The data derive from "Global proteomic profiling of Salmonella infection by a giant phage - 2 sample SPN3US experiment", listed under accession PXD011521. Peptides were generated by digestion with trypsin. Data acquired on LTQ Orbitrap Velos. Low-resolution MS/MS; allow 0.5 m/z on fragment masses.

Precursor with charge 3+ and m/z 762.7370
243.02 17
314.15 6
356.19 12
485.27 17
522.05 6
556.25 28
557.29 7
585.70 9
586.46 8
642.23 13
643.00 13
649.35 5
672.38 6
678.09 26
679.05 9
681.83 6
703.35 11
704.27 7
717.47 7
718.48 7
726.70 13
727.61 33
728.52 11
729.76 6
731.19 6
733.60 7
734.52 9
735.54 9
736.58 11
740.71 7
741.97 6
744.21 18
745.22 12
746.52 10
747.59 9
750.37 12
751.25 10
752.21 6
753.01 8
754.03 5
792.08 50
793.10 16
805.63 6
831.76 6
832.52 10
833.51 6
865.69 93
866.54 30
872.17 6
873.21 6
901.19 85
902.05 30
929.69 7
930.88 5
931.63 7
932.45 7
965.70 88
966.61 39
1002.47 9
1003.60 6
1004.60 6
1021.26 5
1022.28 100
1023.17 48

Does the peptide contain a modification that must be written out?
No modifications to list.

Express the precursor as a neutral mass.
The calculation (m/z − 1.00728) × 3 returns 2285.189 Da.

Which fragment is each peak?
672.38 = y6+; 585.70 = y10++; 642.23 = y11++ +L; 678.09 = y12++ +A; 727.61 = y13++ +V; 792.08 = y14++ +E; 865.69 = y15++ +F; 901.19 = y16++ +A; 965.70 = y17++ +E; 1022.28 = y18++ +L; 1021.26 = b18++

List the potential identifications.
NELEAFEVALENVRPTVEVK (prob. 90%)